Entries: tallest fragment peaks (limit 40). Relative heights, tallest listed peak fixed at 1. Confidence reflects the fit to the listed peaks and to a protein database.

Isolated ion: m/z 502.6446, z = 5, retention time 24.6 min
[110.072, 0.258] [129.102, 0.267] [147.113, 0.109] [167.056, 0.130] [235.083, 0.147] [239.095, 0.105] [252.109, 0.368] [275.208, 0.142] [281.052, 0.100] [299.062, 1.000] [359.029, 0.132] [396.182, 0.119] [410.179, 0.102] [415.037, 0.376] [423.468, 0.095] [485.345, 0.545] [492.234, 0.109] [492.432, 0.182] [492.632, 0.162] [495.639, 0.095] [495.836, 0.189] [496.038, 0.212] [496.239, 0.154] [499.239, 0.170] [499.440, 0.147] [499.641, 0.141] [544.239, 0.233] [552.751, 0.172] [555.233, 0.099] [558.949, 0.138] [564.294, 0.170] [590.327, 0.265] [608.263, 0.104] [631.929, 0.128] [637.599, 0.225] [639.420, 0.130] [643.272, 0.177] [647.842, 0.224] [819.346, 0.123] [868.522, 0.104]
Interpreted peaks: y1 +K at 147.11, y2 +K at 275.21, y4 +PL at 485.35, y6 +GP at 639.42, y8 +TQ at 868.52, y11^2 +SSH at 590.33, y12^2 +D at 647.84, y16^3 at 564.29, b2 +NH at 252.11, b8 at 819.35, b8^2 at 410.18, b11^2 +PGN at 544.24, b12^2 +Q at 608.26, b19^3 at 643.27, y1-H2O at 129.10, b2-NH3 at 235.08, precursor-NH3^5 at 499.24, H immonium at 110.07, precursor-NH3^5 M+1 at 499.44, precursor-NH3^5 M+2 at 499.64
Call: NHTNGTGHPGNQDSSHTQGPPLKK (prob. 90%)
Monoisotopic mass: 2508.1854 Da
Matched intensity: 50%
Backbone bonds with an ion: 11 of 23
Source protein: Cyclin-dependent kinase 8 (CDK8, P49336)
Residues: 380-403
Organism: Homo sapiens
Residues the ladder does not order: N1-H2, T3-H8, P9-N11, S14-H16, T17-Q18, P21-L22

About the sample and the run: The sample analysed here came from Homo sapiens. The data were collected using HCD fragmentation.